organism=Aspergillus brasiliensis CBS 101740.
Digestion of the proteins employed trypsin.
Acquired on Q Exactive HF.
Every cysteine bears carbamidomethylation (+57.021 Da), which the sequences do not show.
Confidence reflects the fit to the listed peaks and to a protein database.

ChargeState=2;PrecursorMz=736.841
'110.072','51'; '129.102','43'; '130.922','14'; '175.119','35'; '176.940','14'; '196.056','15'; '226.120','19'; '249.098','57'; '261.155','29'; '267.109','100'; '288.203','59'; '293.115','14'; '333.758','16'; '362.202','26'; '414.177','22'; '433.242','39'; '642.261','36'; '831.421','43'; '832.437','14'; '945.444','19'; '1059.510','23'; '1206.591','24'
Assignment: [+42.0106]-SHFNNPDSVATNK
Confidence: very high
Formula: C62H93N19O23; Calculated monoisotopic mass: 1471.6692 Da; Intensity explained: 69%; Bond coverage: 6 of 12; Neutral mass: 1471.667 Da; Order taken from the database: S1-H2, P6-V9, N12-K13
Identified fragments:
| m/z | ion |
|---|---|
| 261.155 | y2+ |
| 362.202 | y3+ |
| 433.242 | y4+ |
| 831.421 | y8+ |
| 1059.510 | y10+ |
| 1206.591 | y11+ |
| 267.109 | b2+ |
| 414.177 | b3+ |
| 642.261 | b5+ |
| 129.102 | y1-H2O+ |
| 249.098 | b2-H2O+ |
| 110.072 | H immonium |